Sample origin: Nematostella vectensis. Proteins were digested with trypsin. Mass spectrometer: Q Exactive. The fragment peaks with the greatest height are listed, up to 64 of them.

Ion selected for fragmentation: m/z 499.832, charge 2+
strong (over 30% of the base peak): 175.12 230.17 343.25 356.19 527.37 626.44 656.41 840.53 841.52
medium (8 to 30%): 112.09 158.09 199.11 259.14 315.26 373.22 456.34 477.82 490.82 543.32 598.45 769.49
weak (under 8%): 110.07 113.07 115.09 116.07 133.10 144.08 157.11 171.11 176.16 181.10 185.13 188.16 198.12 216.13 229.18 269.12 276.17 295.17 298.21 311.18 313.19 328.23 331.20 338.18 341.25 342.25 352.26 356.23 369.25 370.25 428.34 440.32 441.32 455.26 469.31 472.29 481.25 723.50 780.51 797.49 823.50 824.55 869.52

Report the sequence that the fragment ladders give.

Neutral mass 997.649 Da (precursor m/z 499.832, 2+).

Reading from the C-terminal end, the y series starts at water plus a proton (19.018):
y1 175.12: +156.10 = R
y2 276.17: +101.05 = T
y3 373.22: +97.05 = P
y4 472.29: +99.07 = V
y5 543.32: +71.03 = A
y6 656.41: +113.09 = L/I
MH+ minus the last y ion: 342.25 = L/I with the terminal +229.16

b-ion series, N-terminus onward, starting at 1.007 (a proton):
b1 343.25: +342.24 = L/I with the terminal +229.16
b2 456.34: +113.09 = L/I
b3 527.37: +71.03 = A
b4 626.44: +99.07 = V
b5 723.50: +97.06 = P
What remains between the final b ion and the whole peptide (MH+, less water)? 257.15 = possibly R + T

Calculated mass 997.649 Da; matched peptide [TMT6plex]-LLAVPTR. The steps do not tell L from I, so the letters chosen there are not shown by the ladders.

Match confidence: 0.99
Peak identities: 175.12 y1, 276.17 y2, 373.22 y3, 472.29 y4, 543.32 y5, 656.41 y6, 343.25 b1, 456.34 b2, 527.37 b3, 626.44 b4, 723.50 b5, 157.11 y1-H2O, 158.09 y1-NH3, 259.14 y2-NH3, 356.19 y3-NH3, 455.26 y4-NH3, 315.26 a1, 428.34 a2, 598.45 a4, 490.82 parent-H2O++, 171.11 int. AV, 181.10 int. PT-H2O, 185.13 int. LA, 199.11 int. PT, 112.09 imm. R-NH3, 230.17 tag ion